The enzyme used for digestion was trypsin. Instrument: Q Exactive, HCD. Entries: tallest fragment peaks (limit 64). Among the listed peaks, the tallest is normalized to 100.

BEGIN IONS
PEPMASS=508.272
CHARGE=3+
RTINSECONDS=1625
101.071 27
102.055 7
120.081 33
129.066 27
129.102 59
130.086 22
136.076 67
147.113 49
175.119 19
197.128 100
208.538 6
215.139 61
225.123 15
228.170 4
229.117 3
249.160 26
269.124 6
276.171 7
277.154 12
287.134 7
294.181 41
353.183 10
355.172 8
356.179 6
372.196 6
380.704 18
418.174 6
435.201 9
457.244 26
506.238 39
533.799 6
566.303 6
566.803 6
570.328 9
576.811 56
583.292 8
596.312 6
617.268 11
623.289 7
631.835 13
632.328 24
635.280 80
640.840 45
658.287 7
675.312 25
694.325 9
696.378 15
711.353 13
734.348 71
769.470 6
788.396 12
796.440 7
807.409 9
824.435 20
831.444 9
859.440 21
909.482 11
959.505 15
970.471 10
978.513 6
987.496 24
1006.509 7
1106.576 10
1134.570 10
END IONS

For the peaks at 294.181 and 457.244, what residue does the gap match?
The gap equals 163.063 and corresponds to tyrosine (Y), which has a residue mass of 163.063.

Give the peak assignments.
y1 +K	147.11
y2 +F	294.18
y3 +Y	457.24
y4 +L	570.33
y8	909.48
y10^2+ +SR	576.81
y11^2+ +Q	640.84
y1-H2O	129.10
y1-NH3	130.09
y2-H2O	276.17
y2-NH3	277.15
y11-H2O^2+	631.84
y11-NH3^2+	632.33
b2-H2O	225.12
b3-H2O	353.18
b5-H2O	596.31
a1	102.06
a2	215.14
int. PGN	269.12
int. QSR	372.20
immonium Q	101.07
immonium F	120.08
immonium Y	136.08

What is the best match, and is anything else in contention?
- EIQSRPGNALYFK, probability 99%
Probable co-eluting peptide: VKEGM(+15.99)NIVEAMER [z=3] - y1 175.12, b2 228.17, y3 435.20, y4 506.24, y5 635.28, b6 675.31, y6 734.35, b7 788.40